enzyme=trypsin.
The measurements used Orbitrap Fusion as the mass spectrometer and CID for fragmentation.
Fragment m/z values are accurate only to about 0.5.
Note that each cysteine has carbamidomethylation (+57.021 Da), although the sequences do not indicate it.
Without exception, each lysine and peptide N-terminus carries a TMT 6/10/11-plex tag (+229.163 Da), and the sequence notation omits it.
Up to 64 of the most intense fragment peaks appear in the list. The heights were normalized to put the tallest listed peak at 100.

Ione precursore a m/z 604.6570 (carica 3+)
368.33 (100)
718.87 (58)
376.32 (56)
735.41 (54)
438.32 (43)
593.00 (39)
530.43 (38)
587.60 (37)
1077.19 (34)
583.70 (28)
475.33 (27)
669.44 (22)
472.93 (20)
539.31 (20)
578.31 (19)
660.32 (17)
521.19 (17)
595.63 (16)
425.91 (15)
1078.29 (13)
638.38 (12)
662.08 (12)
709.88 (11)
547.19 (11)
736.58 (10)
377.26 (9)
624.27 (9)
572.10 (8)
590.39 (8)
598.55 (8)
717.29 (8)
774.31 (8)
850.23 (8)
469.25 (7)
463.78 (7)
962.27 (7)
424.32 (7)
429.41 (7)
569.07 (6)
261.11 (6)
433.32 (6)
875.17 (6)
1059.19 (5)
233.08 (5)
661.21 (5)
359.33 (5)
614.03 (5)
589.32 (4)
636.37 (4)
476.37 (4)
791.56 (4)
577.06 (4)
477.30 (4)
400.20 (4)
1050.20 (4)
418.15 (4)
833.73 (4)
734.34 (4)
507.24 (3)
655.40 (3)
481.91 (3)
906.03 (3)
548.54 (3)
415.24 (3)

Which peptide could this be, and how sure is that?
1. AMDIGGTSDPYVK (prob. 0.99)

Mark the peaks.
368.33,y4^2
376.32,y1
377.26,y1 iso1
425.91,y5^2
438.32,b7^2
469.25,y6^2
472.93,b8-H2O^2
475.33,y2
476.37,y2 iso1
481.91,b8^2
530.43,b9-H2O^2
539.31,b9^2 or y8-H2O^2
547.19,b3
587.60,b10^2
624.27,y10-H2O^2
638.38,y3
660.32,b4
661.21,b4 iso1
669.44,b11^2
709.88,b12-H2O^2
717.29,b5
718.87,b12^2
735.41,y4
736.58,y4 iso1
774.31,b6